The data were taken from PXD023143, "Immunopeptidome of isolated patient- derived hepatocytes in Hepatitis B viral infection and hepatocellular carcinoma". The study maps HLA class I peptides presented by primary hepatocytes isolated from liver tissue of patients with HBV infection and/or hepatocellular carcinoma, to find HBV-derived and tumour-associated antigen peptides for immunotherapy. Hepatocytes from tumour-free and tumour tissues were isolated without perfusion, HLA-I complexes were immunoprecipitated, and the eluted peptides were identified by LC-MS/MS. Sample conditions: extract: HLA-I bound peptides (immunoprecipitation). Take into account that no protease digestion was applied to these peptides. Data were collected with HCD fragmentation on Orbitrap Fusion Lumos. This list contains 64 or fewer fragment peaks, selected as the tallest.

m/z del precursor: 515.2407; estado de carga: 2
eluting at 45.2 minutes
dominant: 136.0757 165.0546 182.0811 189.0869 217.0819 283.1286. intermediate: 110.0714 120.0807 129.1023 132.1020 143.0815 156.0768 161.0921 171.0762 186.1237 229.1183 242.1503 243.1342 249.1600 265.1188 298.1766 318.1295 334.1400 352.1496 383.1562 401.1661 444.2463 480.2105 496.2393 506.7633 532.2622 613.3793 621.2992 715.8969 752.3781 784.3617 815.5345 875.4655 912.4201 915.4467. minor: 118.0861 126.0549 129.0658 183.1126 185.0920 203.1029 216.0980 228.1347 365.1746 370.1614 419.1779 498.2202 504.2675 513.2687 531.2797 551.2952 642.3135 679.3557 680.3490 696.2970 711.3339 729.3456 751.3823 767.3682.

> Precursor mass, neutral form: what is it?
The calculation (m/z − 1.00728) × 2 returns 1028.467 Da.

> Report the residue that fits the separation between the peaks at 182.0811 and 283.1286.
With a residue mass of 101.0477, threonine (T) matches the gap of 101.0475.

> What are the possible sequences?
SETTLQSTY
How sure: 99%

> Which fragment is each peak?
136.0757 imm Y, 182.0811 y1, 185.0920 internal TT-H2O, 189.0869 a2, 203.1029 internal TT, 216.0980 internal QS, 217.0819 b2, 242.1503 internal LQ, 265.1188 y2-H2O, 283.1286 y2, 318.1295 b3, 352.1496 y3-H2O, 370.1614 y3, 401.1661 b4-H2O, 419.1779 b4, 444.2463 internal TTLQ, 480.2105 y4-H2O, 498.2202 y4, 504.2675 a5, 532.2622 b5, 642.3135 b6-H2O, 729.3456 b7-H2O

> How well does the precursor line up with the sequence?
Error in ppm: +0.6 (calculated m/z 515.2404).